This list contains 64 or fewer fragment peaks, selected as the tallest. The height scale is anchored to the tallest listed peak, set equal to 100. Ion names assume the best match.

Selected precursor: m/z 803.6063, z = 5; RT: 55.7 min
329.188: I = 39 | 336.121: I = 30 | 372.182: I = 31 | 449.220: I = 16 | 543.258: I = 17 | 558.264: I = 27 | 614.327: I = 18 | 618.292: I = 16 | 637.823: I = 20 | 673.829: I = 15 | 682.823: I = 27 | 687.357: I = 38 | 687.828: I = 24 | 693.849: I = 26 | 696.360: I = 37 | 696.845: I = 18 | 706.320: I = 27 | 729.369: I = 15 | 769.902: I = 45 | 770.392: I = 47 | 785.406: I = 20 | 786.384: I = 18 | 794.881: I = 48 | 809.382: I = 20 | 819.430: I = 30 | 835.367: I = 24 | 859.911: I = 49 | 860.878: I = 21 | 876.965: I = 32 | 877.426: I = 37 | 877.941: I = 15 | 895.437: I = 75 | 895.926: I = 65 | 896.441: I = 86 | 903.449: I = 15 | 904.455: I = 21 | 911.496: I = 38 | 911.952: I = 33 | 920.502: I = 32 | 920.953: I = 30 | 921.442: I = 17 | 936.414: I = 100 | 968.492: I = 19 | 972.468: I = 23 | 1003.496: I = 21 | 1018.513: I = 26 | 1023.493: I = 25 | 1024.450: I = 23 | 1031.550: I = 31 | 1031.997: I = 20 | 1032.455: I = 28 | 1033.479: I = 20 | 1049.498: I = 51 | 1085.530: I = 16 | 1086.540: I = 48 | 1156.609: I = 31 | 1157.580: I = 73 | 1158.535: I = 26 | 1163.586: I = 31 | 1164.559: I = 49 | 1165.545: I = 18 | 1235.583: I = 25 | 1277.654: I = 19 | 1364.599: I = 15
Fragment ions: nothing assigned
Peptide call: unknown

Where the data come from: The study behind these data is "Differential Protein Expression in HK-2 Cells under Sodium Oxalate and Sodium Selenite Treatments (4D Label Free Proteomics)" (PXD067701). Organism(s): Homo sapiens. Sample details: strain: HK-2; material: cells. The enzyme used for digestion was trypsin. Data were collected with HCD fragmentation on Q Exactive.